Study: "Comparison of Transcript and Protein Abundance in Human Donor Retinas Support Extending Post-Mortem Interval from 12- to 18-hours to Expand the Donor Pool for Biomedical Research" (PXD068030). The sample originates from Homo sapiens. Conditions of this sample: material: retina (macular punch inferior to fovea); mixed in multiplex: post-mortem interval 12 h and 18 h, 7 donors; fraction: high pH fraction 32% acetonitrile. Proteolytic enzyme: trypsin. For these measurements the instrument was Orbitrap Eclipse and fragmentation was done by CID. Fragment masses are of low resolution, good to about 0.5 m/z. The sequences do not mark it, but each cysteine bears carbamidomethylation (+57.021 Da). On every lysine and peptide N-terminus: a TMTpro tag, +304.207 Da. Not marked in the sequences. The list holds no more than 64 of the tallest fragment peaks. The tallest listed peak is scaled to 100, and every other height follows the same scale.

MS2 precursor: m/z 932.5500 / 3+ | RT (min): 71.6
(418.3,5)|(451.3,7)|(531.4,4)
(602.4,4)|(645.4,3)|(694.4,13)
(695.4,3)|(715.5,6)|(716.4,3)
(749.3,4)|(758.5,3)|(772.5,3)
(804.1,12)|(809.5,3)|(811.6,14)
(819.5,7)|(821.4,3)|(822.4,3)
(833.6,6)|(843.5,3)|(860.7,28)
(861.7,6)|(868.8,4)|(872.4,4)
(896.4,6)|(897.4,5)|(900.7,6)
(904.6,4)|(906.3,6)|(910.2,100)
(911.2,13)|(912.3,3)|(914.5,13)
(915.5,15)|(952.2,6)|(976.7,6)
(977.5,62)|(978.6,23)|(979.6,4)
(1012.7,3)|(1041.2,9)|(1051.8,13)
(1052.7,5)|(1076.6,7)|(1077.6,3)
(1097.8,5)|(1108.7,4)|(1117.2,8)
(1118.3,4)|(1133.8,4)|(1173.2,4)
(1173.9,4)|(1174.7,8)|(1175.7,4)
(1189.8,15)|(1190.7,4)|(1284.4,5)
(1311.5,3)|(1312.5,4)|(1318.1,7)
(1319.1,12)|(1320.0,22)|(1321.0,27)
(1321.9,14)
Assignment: ILAIGASEDKLVPADNEK
Match confidence: very high
Calculated monoisotopic mass: 2794.6262 Da | Bond coverage: 14 of 17 | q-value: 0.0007 | From protein: Dihydrolipoyllysine-residue acetyltransferase component of pyruvate dehydrogenase complex, mitochondrial (DLAT, P10515) | Measured neutral mass: 2794.628 Da | Residues the ladder does not order: S7-D9, P13-A14
Peak assignments:
418.3: b1
451.3: y1
531.4: b2
602.4: b3
694.4: y3
695.4: y3 iso1
715.5: b4
716.4: b4 iso1
772.5: b5
804.1: b10 2+
809.5: y4
811.6: y9 2+
843.5: b6
860.7: b11 2+
910.2: b12 2+
977.5: y6
978.6: y6 iso1
1012.7: y13 2+
1041.2: y14 2+
1051.8: b15 2+
1076.6: y7
1077.6: y7 iso1
1097.8: y15 2+
1108.7: b16 2+
1173.2: b17 2+
1174.7: b9
1175.7: b9 iso1
1189.8: y17 2+ or y8